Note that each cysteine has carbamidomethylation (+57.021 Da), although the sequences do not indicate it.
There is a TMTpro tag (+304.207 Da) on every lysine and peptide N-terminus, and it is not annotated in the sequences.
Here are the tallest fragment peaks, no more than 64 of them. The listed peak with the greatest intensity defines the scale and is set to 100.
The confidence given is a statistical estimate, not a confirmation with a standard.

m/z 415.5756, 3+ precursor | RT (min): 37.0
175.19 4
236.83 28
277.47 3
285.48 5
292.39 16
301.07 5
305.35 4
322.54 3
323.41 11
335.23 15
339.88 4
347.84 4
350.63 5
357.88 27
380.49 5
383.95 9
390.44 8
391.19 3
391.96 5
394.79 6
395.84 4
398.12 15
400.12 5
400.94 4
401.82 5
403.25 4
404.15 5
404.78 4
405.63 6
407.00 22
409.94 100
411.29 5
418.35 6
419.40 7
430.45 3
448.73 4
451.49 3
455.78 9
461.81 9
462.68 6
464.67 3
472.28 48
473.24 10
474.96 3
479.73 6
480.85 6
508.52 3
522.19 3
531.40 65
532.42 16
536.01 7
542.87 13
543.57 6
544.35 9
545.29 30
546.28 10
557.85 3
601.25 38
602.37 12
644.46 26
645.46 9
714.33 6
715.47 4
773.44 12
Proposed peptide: LLLEHCR
Estimated confidence: low
Lower-ranked matches: ILLEHCR - low
Assignments for the leading candidate: 175.19 [y1], 335.23 [y2], 472.28 [y3], 236.83 [y3++], 601.25 [y4], 714.33 [y5], 357.88 [y5++], 418.35 [b1], 531.40 [b2], 644.46 [b3], 773.44 [b4], 455.78 [b5++], 409.94 [p-H2O+++], 473.24 [y3 13C], 532.42 [b2 13C], 602.37 [y4 13C], 645.46 [b3 13C]

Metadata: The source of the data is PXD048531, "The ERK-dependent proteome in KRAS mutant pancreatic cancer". Organism of origin: Homo sapiens. Sample conditions: material: cultured cells; health: pancreatic ductal adenocarcinoma (KRAS mutant); extract: total peptides (global proteome); multiplexed conditions: SCH772984 1 uM vs vehicle (DMSO), 1 h and 24 h; fraction: 8. The protease here was trypsin. Recorded with CID fragmentation (instrument: Orbitrap Fusion Lumos). The fragment scans are low resolution (about ±0.5 m/z).